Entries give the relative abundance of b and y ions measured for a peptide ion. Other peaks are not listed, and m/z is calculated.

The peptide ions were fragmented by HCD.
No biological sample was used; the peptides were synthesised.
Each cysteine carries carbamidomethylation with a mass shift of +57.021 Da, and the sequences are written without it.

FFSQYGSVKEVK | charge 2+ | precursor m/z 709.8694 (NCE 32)
(147.1128,290) [y1]; (246.1812,350) [y2]; (295.1441,609) [b2]; (375.2238,130) [y3]; (382.1761,140) [b3]; (455.2556,70) [y8 2+];
(503.3188,230) [y4]; (519.2849,60) [y9 2+]; (562.8010,340) [y10 2+]; (602.3872,70) [y5]; (636.3351,240) [y11 2+]; (673.2980,80) [b5];
(689.4192,160) [y6]; (746.4407,849) [y7]; (909.5040,949) [y8]; (1037.5626,160) [y9]; (1124.5946,999) [y10]; (1173.5575,120) [b10];
(1271.6631,70) [y11]; (1272.6259,130) [b11]

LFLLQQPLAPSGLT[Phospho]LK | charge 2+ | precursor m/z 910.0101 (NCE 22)
(261.1598,70) [b2]; (374.2438,260) [b3]; (441.2109,80) [y3]; (487.3279,160) [b4]; (615.3865,190) [b5]; (723.3918,90) [y13 2+];
(743.4450,589) [b6]; (779.9338,150) [y14 2+]; (795.4012,639) [y7]; (866.4383,180) [y8]; (1024.6190,330) [b9]; (1076.5752,999) [y10];
(1204.6337,100) [y11]; (1332.6923,100) [y12]

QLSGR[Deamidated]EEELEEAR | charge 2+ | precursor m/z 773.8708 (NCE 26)
(175.1190,160) [y1]; (242.1499,589) [b2]; (246.1561,360) [y2]; (329.1819,150) [b3]; (375.1987,430) [y3]; (386.2034,50) [b4];
(502.7302,10) [y8 2+]; (504.2412,539) [y4]; (543.2885,40) [b5]; (581.2728,60) [y9 2+]; (609.7835,40) [y10 2+]; (617.3253,490) [y5];
(653.2995,170) [y11 2+]; (672.3311,20) [b6]; (709.8416,90) [y12 2+]; (746.3679,519) [y6]; (801.3737,20) [b7]; (875.4105,619) [y7];
(930.4163,20) [b8]; (1004.4531,999) [y8]; (1043.5004,20) [b9]; (1161.5382,60) [y9]; (1172.5430,10) [b10]; (1218.5597,170) [y10];
(1305.5917,480) [y11]; (1418.6758,10) [y12]

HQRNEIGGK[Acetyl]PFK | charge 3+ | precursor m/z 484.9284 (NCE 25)
(147.1128,230) [y1]; (211.6166,20) [b3 2+]; (266.1248,70) [b2]; (294.1812,20) [y2]; (333.1593,480) [b5 2+]; (389.7014,519) [b6 2+];
(391.2340,200) [y3]; (418.2121,90) [b7 2+]; (446.7228,20) [b8 2+]; (531.7756,999) [b9 2+]; (580.3020,140) [b10 2+]; (594.3302,190) [y10 2+];
(618.3610,30) [y5]; (653.8362,420) [b11 2+]; (658.3595,899) [y11 2+]; (665.3114,30) [b5]; (675.3824,569) [y6]; (788.4665,130) [y7];
(1062.5439,60) [b9]

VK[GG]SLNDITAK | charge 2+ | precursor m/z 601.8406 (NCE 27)
(147.1128,50) [y1]; (218.1499,60) [y2]; (319.1976,120) [y3]; (342.2136,190) [b2]; (429.2456,50) [b3]; (432.2816,70) [y4];
(493.2693,20) [b8 2+]; (542.3297,20) [b4]; (547.3086,30) [y5]; (552.3064,420) [y9 2+]; (661.3515,90) [y6]; (771.3995,60) [b6];
(774.4356,120) [y7]; (861.4677,999) [y8]; (884.4836,40) [b7]; (985.5313,30) [b8]; (1056.5684,30) [b9]; (1103.6055,40) [y9]

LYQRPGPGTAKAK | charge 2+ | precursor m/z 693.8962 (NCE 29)
(147.1128,150) [y1]; (218.1499,390) [y2]; (277.1547,60) [b2]; (346.2449,80) [y3]; (405.2133,60) [b3]; (521.2775,70) [b10 2+];
(561.3143,360) [b4]; (585.3250,260) [b11 2+]; (620.8435,999) [b12 2+]; (637.3542,60) [y12 2+]; (826.4781,310) [y9]; (970.5105,70) [b9];
(1041.5476,430) [b10]; (1169.6426,340) [b11]; (1240.6797,60) [b12]

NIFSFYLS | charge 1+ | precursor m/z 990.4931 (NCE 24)
(228.1343,120) [b2]; (375.2027,170) [b3]; (462.2347,210) [b4]; (609.3031,210) [b5]; (616.2977,140) [y5]; (763.3661,200) [y6];
(772.3665,959) [b6]; (885.4505,999) [b7]

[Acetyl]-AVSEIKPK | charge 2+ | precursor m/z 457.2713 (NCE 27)
(147.1128,40) [y1]; (213.1234,390) [b2]; (244.1656,370) [y2]; (300.1554,100) [b3]; (307.6972,20) [y5 2+]; (351.2133,330) [y6 2+];
(372.2605,160) [y3]; (384.2185,20) [b7 2+]; (400.7475,609) [y7 2+]; (429.1980,150) [b4]; (485.3446,270) [y4]; (542.2820,80) [b5];
(614.3872,280) [y5]; (701.4192,999) [y6]; (767.4298,20) [b7]; (800.4876,80) [y7]

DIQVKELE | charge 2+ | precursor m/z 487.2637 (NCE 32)
(148.0604,951) [y1]; (229.1183,999) [b2]; (261.1445,190) [y2]; (357.1768,285) [b3]; (390.1871,95) [y3]; (456.2453,143) [b4];
(518.2820,809) [y4]; (617.3505,476) [y5]; (713.3828,285) [b6]; (745.4091,714) [y6]; (826.4669,95) [b7]

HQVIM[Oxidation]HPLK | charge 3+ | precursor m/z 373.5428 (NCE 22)
(147.1128,460) [y1]; (179.1284,50) [y3 2+]; (239.6423,50) [b4 2+]; (247.6579,60) [y4 2+]; (260.1969,70) [y2]; (266.1248,260) [b2];
(313.1600,110) [b5 2+]; (357.2496,999) [y3]; (365.1932,330) [b3]; (381.6894,559) [b6 2+]; (427.2519,180) [y7 2+]; (430.2158,70) [b7 2+];
(478.2773,400) [b4]; (486.7578,450) [b8 2+]; (491.2811,80) [y8 2+]; (494.3085,170) [y4]; (625.3126,310) [b5]; (641.3439,140) [y5];
(754.4280,70) [y6]; (762.3716,150) [b6]

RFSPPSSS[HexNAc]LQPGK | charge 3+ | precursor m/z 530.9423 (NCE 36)
(147.1128,130) [y1]; (204.1343,240) [y2]; (244.6344,20) [b4 2+]; (301.1870,999) [y3]; (304.1768,20) [b2]; (336.6768,20) [b6 2+];
(391.2088,130) [b3]; (429.2456,20) [y4]; (672.3464,30) [b6]; (759.3784,40) [b7]

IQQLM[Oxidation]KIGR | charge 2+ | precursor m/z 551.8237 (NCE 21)
(175.1190,60) [y1]; (232.1404,320) [y2]; (242.1499,689) [b2]; (345.2245,110) [y3]; (370.2085,240) [b3]; (431.2524,480) [y7 2+];
(473.3195,130) [y4]; (495.2817,480) [y8 2+]; (620.3549,200) [y5]; (733.4389,280) [y6]; (861.4975,999) [y7]; (871.5070,150) [b7]

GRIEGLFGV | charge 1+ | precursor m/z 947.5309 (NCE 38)
(175.1077,148) [y2]; (214.1299,962) [b2]; (322.1761,444) [y3]; (327.2139,148) [b3]; (456.2565,999) [b4]; (513.2780,296) [b5];
(626.3621,185) [b6]; (773.4304,148) [b7]; (830.4519,185) [b8]

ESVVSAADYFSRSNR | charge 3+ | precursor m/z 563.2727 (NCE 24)
(217.0819,20) [b2]; (316.1503,30) [b3]; (415.2187,10) [b4]; (465.2330,40) [y7 2+]; (522.7465,30) [y8 2+]; (558.2651,130) [y9 2+];
(593.7836,240) [y10 2+]; (637.2996,999) [y11 2+]; (686.8339,400) [y12 2+]; (736.3680,110) [y13 2+]; (779.8840,30) [y14 2+]